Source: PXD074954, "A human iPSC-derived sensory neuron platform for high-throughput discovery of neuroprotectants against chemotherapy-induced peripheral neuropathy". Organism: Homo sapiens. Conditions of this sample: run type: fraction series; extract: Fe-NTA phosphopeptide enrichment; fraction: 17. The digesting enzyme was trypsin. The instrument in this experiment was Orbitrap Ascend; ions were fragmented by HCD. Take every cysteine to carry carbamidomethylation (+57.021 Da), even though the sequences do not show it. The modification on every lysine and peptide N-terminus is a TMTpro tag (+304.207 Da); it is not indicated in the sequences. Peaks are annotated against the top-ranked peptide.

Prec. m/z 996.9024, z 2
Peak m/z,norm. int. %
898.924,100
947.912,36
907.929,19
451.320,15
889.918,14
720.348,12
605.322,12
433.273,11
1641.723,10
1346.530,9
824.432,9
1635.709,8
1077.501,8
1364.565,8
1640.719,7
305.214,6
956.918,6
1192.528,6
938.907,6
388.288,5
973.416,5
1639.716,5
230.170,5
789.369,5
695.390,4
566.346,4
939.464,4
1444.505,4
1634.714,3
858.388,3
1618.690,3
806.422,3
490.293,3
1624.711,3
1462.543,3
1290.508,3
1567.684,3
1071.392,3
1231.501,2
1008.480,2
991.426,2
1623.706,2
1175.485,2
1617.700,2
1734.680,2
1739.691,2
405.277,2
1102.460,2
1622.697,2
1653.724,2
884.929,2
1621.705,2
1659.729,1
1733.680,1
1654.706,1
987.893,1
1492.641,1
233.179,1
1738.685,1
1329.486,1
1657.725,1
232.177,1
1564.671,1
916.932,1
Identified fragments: 451.320 -> y1 +K | 566.346 -> y2 +D | 695.390 -> y3 +E | 824.432 -> y4 +E | 939.464 -> y5 +D | 433.273 -> b1 +Q | 490.293 -> b2 +G | 605.322 -> b3 +D | 720.348 -> b4 +D | 806.422 -> y4-H2O | 1008.480 -> y6-H3PO4 | 1175.485 -> y7-H3PO4 | 1290.508 -> y8-H3PO4 | 1462.543 -> y10-H3PO4 | 789.369 -> b5-H3PO4 | 1071.392 -> b7-H3PO4 | 1329.486 -> b9-H3PO4 | 1444.505 -> b10-H3PO4 | 405.277 -> a1 | 947.912 -> precursor-H3PO4^2 | 987.893 -> precursor-H2O^2 | 305.214 -> whole tag
Best candidate: QGDDS[+79.9663]S[+79.9663]DEEDK, 99%
Modifications: phosphorylation on S5 and phosphorylation on S6; Chemical formula: C61[13C]14H121N15[15N]4O39P2; Calculated mass: 1991.7895 Da; Mass error: +0.4 ppm; Share of listed intensity explained: 35%; Source protein: Syntaxin-4 (STX4, Q12846); Protein's organism: Homo sapiens; Precursor neutral mass: 1991.790 Da; Order taken from the database: none